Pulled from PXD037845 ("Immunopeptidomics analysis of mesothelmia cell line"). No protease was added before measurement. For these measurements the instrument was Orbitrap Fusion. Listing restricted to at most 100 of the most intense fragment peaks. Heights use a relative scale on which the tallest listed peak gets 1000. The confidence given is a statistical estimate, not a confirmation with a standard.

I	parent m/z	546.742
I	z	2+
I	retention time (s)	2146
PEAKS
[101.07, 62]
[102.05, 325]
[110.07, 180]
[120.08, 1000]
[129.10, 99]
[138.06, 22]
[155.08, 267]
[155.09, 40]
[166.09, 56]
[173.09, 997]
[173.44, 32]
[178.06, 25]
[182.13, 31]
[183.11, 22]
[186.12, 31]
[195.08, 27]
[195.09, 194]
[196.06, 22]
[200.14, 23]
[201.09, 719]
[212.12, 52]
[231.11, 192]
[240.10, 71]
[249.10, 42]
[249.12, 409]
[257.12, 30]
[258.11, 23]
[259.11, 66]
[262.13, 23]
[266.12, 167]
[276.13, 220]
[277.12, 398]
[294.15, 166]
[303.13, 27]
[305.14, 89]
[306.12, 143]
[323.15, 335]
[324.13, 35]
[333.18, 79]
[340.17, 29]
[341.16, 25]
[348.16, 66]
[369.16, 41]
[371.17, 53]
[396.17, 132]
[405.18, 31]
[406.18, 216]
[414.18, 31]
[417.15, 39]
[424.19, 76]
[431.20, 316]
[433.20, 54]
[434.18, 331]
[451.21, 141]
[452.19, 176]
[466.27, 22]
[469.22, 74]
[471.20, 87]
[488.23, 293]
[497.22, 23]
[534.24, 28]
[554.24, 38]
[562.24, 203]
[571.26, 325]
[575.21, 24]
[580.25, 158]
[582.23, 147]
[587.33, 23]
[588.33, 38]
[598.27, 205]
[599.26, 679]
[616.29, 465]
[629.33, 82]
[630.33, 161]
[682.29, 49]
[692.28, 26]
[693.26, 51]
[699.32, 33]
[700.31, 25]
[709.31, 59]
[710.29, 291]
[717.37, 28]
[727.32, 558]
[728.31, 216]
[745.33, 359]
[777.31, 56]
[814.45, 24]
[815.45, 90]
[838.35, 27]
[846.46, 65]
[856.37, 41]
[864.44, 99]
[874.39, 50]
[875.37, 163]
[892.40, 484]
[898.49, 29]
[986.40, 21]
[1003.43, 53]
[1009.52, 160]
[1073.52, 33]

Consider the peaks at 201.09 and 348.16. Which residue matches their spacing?
The two peaks differ by 147.07; this matches phenylalanine (F), residue mass 147.07.

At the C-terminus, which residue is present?
F, phenylalanine.

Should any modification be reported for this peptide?
No, there is none to report.

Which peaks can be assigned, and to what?
166.09	y1 +F
294.15	y2 +Q
431.20	y3 +H
488.23	y4 +G
616.29	y5 +Q
745.33	y6 +E
892.40	y7 +F
201.09	b2 +AE
348.16	b3 +F
276.13	y2-H2O
277.12	y2-NH3
414.18	y3-NH3
471.20	y4-NH3
599.26	y5-NH3
727.32	y6-H2O
874.39	y7-H2O
875.37	y7-NH3
1003.43	y8-H2O
173.09	a2
195.09	internal GH
240.10	internal EQ-H2O
258.11	internal EQ
266.12	internal HQ
323.15	internal QGH
405.18	internal FEQ
451.21	internal QGHQ
452.19	internal EQGH
101.07	imm Q
102.05	imm E
110.07	imm H
120.08	imm F

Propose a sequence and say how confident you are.
AEFEQGHQF (0.99)

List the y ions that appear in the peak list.
y1, y2, y3, y4, y5, y6 and y7.

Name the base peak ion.
The peak at m/z 120.08 belongs to imm F, i.e. the immonium ion of phenylalanine.

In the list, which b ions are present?
b2 and b3.